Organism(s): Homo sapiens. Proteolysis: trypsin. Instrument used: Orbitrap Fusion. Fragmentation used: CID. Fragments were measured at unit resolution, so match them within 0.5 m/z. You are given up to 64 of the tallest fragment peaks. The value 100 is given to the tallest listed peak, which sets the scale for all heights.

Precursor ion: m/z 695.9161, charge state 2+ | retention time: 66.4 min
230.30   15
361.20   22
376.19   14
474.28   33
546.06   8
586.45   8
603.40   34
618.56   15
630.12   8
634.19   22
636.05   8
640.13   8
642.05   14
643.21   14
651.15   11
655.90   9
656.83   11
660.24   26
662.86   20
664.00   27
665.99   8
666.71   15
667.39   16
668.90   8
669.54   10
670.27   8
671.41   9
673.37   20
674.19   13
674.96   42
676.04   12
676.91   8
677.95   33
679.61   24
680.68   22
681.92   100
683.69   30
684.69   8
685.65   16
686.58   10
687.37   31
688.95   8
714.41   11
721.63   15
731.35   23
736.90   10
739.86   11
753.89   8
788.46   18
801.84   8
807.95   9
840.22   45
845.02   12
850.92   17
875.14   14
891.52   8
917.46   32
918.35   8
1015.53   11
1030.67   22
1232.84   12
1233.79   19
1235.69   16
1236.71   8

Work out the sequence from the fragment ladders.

The neutral mass calculated from the precursor m/z 695.9161 and charge 2+ is 1389.818 Da.

y series from the C-terminal end, starting value H2O + H+ (19.018):
y1 376.19: +357.17 = K(+229.16)
y3 603.40: +227.21 = a gap that could be A + R, or L/I + N, or Q + V
y4 731.35: +127.95 = Q
y5 917.46: +186.11 = W
y6 1030.67: +113.21 = L/I
From the last y ion up to MH+: 360.15 = M with the terminal +229.16

Stepping through the b ions from the N-terminus, beginning from a proton (1.007):
b1 361.20: +360.19 = M with the terminal +229.16
b2 474.28: +113.08 = L/I
b3 660.24: +185.96 = W
b4 788.46: +128.22 = Q
b6 1015.53: +227.07 = a gap that could be A + R, or L/I + N, or Q + V
(MH+ - H2O) less the final b ion: 357.28 = K(+229.16)

From these steps alone: (+229.16)-MLWQ[227.07 Da]K(+229.16). L = Leu or Ile.

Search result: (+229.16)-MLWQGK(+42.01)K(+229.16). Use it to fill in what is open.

GK(+42.01) accounts for the 227.07 gap (calc. 227.127).
The peptide's calculated mass is 1389.821 Da.

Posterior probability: 99%
Matched peaks: b1 (361.20), y1 (376.19), b2 (474.28), y3-NH3 (586.45), y3 (603.40), b3 (660.24), precursor-H2O 2+ (687.37), y4-NH3 (714.41), y4 (731.35), b4 (788.46), y5 (917.46), y5 isotope (918.35), b6 (1015.53), y6 (1030.67)